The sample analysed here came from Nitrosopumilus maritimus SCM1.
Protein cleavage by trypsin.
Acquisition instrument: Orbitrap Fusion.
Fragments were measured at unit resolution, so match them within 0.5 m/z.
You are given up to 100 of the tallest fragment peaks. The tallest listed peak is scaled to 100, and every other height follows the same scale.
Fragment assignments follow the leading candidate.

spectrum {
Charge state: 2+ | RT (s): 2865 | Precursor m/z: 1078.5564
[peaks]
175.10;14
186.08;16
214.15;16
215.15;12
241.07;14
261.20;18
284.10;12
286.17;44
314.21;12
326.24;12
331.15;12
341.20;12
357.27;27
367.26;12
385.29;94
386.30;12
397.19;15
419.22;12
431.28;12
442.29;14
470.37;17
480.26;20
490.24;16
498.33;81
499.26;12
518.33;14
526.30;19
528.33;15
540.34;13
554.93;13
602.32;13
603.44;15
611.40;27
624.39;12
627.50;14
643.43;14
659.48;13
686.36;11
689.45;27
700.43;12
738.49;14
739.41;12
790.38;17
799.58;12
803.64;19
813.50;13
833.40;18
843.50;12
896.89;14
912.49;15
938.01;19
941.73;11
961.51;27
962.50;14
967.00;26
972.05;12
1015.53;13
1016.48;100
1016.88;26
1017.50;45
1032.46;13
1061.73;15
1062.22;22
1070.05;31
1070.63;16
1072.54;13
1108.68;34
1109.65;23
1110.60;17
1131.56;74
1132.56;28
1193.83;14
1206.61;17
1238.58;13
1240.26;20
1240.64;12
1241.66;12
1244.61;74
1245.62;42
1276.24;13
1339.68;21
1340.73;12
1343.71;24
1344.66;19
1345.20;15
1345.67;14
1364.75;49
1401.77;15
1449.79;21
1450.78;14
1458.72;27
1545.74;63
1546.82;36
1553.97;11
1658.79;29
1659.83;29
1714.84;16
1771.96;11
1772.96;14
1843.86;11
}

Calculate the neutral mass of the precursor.
Neutral mass: 2155.098 Da; formula: (m/z − 1.00728) × 2.

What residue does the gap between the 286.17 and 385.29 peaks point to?
The gap comes to 99.12. The residue that fits is valine (V), residue mass 99.07.

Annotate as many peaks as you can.
286.17 is b3, 357.27 is a4, 367.26 is b4-H2O, 385.29 is b4, 386.30 is b4 iso1, 397.19 is y3, 470.37 is a5, 480.26 is b5-H2O, 498.33 is b5, 499.26 is b5 iso1, 526.30 is y4, 611.40 is b6, 689.45 is y5, 790.38 is y6, 813.50 is b8, 912.49 is b9, 1016.48 is y8, 1070.05 is prec-H2O^2+, 1131.56 is y9, 1132.56 is y9 iso1, 1244.61 is y10, 1245.62 is y10 iso1, 1343.71 is y11, 1344.66 is y11 iso1, 1449.79 is b14-H2O, 1450.78 is b14-H2O iso1, 1458.72 is y12, 1545.74 is y13, 1546.82 is y13 iso1, 1658.79 is y14, 1659.83 is y14 iso1, 1771.96 is y15, 1772.96 is y15 iso1

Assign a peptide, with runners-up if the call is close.
TAIVIISDVIDPETYEYSK, firm, 99%

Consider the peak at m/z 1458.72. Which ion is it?
m/z 1458.72 represents y12, namely the last 12 residues (DVIDPETYEYSK), charge 1+.

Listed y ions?
y3, y4, y5, y6, y8, y9, y10, y11, y12, y13, y14 and y15.